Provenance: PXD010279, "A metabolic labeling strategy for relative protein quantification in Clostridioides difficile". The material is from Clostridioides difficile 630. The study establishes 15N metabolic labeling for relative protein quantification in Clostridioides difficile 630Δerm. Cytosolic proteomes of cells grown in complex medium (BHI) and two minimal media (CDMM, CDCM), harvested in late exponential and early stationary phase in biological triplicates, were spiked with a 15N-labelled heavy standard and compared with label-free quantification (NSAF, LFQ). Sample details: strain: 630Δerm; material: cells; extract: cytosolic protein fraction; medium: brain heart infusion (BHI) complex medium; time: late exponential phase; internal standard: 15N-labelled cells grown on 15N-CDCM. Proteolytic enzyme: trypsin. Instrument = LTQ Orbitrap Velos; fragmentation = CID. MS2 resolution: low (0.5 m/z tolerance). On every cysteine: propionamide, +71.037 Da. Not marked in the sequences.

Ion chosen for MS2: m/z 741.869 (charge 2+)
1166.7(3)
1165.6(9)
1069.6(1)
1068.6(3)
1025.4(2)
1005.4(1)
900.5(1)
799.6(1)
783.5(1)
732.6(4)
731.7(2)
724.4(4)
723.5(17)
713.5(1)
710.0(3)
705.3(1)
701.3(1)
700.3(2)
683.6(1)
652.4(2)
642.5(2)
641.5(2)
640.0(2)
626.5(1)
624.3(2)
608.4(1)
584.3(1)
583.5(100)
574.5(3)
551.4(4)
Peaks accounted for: 700.3: y5 | 1068.6: y9 | 1165.6: y10 | 640.0: y11++ | 783.5: b8 | 574.5: y10-H2O++ | 583.5: b6 or y10++ | 701.3: y5 M+1 | 1069.6: y9 M+1 | 1166.7: y10 M+1
Candidate: FGIPPATVYENM[+15.9949]K (99%)
Modified residues: oxidation on M12
Explained intensity: 70%
Bond coverage: 4 of 12
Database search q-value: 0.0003
From protein: glutamine synthetase (glnA, Q18BL0)
Position in protein: 488-500
Residues the ladder does not order: F1-G2, P5-V8, Y9-K13